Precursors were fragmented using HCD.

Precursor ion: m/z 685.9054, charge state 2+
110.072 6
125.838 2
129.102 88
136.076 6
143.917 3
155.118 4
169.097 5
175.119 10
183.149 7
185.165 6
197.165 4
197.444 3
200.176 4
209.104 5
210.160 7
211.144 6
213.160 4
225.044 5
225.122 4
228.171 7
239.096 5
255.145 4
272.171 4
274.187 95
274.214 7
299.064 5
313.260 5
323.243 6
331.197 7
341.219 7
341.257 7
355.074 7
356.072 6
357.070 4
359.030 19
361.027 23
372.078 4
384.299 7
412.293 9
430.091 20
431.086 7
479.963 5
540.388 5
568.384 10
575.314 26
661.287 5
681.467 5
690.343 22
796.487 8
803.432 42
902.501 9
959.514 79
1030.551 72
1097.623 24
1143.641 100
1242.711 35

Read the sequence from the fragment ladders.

The 2+ precursor at m/z 685.9054 corresponds to a neutral mass of 1369.796 Da.

y ions: C-terminus first, starting mass water plus a proton (19.018):
y1 175.119: +156.101 = R
y2 274.187: +99.068 = V
y? 575.314: +301.127 = residues left unassigned
y? 690.343: +115.029 = D
y? 803.432: +113.089 = L/I
y? 902.501: +99.069 = V
y? 959.514: +57.013 = G
y? 1030.551: +71.037 = A
y? 1143.641: +113.090 = L/I
y? 1242.711: +99.070 = V
Step from the last y ion to MH+: 128.09 = K

Take a proton (1.007) as the start and read the b series from the N-terminus:
b2 228.171: +227.164 = possibly K + V (order not shown)
b3 341.257: +113.086 = L/I
b4 412.293: +71.036 = A
b? 568.384: +156.091 = possibly R, or G + V (order not shown)
b? 681.467: +113.083 = L/I
b? 796.487: +115.020 = D
b? 1097.623: +301.136 = residues left unassigned
Step from the final b ion to the whole peptide (MH+ - H2O): 255.17 = possibly R + V (order not shown)

These steps get as far as KVLAGVLD(301.136 Da)VR, leaving the gaps open. Leu and Ile weigh the same, so both are written L.

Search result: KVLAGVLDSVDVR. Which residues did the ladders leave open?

- SVD: calculated 301.127, observed 301.136
The peptide's calculated mass is 1369.793 Da.

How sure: 0.99
Fragment assignments:
175.119	y1
185.165	VL-CO internal
200.176	a2
210.160	b2-H2O
211.144	b2-NH3
213.160	VL internal
228.171	b2
274.187	y2
313.260	a3
323.243	b3-H2O
341.219	VLAG internal
341.257	b3
384.299	a4
412.293	b4
540.388	a6
568.384	b6
575.314	y5
681.467	b7
690.343	y6
796.487	b8
803.432	y7
902.501	y8
959.514	y9
1030.551	y10
1097.623	b11
1143.641	y11
1242.711	y12